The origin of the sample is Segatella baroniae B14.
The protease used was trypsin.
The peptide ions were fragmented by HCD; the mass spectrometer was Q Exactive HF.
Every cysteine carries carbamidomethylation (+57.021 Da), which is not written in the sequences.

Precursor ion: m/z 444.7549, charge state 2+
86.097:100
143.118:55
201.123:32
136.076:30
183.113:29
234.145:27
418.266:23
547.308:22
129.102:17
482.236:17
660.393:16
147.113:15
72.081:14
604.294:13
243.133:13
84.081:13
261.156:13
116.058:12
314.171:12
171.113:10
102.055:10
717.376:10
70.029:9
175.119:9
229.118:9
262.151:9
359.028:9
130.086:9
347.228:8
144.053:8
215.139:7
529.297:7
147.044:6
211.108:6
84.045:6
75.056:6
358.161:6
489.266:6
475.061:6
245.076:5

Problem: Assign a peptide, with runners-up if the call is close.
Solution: EVLEAISK
Match confidence: very strong, 99%
Not ruled out: -

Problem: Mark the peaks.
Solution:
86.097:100 imm(L/I)
143.118:55 unknown
201.123:32 a2
136.076:30 unknown
183.113:29 unknown
234.145:27 y2
418.266:23 y4
547.308:22 y5
129.102:17 y1-H2O
482.236:17 unknown
660.393:16 y6
147.113:15 y1
72.081:14 imm(V)
604.294:13 unknown
243.133:13 internal-LE
84.081:13 imm(K-NH3)
261.156:13 unknown
116.058:12 unknown
314.171:12 internal-LEA
171.113:10 unknown
102.055:10 a1
717.376:10 unknown
70.029:9 unknown
175.119:9 unknown
229.118:9 b2
262.151:9 unknown
359.028:9 unknown
130.086:9 y1-NH3
347.228:8 y3
144.053:8 unknown
215.139:7 internal-LE-CO
529.297:7 y5-H2O
147.044:6 unknown
211.108:6 b2-H2O
84.045:6 imm(E-H2O)
75.056:6 unknown
358.161:6 unknown
489.266:6 unknown
475.061:6 unknown
245.076:5 unknown

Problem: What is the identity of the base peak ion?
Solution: That peak, m/z 86.097, is imm(L/I): the immonium ion of leucine or isoleucine.

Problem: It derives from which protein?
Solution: 1-(5-phosphoribosyl)-5-[(5-phosphoribosylamino)methylideneamino] imidazole-4-carboxamide isomerase (hisA, D8DY86), residues 68 to 75.